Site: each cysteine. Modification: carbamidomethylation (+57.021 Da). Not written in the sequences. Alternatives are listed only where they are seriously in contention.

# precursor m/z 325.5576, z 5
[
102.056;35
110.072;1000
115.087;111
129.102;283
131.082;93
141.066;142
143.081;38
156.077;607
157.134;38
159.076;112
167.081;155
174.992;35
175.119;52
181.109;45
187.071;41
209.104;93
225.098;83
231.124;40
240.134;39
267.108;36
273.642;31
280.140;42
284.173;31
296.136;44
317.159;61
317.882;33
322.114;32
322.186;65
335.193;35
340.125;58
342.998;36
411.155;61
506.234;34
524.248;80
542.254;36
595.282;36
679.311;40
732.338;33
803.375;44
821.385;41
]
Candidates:
  AADSHALHAAHEEKH (confidence 90%)
Source protein: NADH-ubiquinone reductase complex 1 MLRQ subunit (NCU06740, Q1K8U3)
Organism: Neurospora crassa
Precursor neutral mass: 1622.752 Da
Stretches of unproven order: D3-H8
Fragment assignments: imm E at 102.06, imm H at 110.07, a2 at 115.09, b2 at 143.08, y1 at 156.08, AD-CO internal at 159.08, HA-CO internal at 181.11, AD internal at 187.07, HA internal at 209.10, SH internal at 225.10, HE internal at 267.11, HAA internal at 280.14, y2 at 284.17, SHA internal at 296.14, DSH-H2O internal at 322.11, HAL internal at 322.19, DSH internal at 340.13, y4-H2O at 524.25, y4 at 542.25, y5 at 679.31, y6-H2O at 732.34, b8 at 803.38, y7 at 821.39

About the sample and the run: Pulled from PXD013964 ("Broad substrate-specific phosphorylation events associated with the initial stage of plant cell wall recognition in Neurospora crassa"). Taxon: Neurospora crassa. Conditions of this sample: strain: FGSC 2489; genotype: wild type; medium: Vogel's salts, pre-grown on 2% sucrose; treatment: glucomannodextrins; dose: 2 mM; time: 2 minute. Cleaved with trypsin. Data acquired on Q Exactive.